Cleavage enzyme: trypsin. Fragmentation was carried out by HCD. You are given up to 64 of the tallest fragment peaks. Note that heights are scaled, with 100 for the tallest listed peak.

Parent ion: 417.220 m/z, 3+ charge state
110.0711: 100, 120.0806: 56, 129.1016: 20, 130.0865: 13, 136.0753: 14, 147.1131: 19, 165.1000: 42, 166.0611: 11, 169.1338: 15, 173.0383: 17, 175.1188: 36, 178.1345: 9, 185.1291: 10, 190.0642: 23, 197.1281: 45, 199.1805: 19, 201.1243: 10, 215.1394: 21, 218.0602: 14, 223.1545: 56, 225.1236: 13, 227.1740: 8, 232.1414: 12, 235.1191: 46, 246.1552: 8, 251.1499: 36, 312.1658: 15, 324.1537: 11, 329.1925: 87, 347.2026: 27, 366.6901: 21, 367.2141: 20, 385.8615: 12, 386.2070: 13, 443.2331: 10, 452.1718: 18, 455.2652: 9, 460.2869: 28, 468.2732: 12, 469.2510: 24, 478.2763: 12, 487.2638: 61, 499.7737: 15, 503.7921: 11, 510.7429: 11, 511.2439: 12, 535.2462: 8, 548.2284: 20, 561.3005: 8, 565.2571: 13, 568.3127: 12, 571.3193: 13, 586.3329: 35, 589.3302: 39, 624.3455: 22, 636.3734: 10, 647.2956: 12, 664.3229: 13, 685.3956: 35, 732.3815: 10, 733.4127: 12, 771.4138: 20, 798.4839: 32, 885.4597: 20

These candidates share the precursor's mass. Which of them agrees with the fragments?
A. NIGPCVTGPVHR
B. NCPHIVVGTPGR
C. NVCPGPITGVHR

B
The number of matched b and y ions is 2 for A, 14 for B and 3 for C.

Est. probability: 0.99
Peak assignments: y1 175.12; y2 232.14; y3 329.19; y3^2+ 165.10; y5 487.26; y6 586.33; y7 685.40; y8 798.48; y9^2+ 468.27; y11^2+ 568.31; b2 218.06; b4 452.17; b5 565.26; b6 664.32; y3-NH3 312.17; y5-H2O 469.25; b5-NH3 548.23; b6-NH3 647.30; b6-NH3^2+ 324.15; a2 190.06; internal HI-CO 223.15; internal PH 235.12; internal HI 251.15; imm(H) 110.07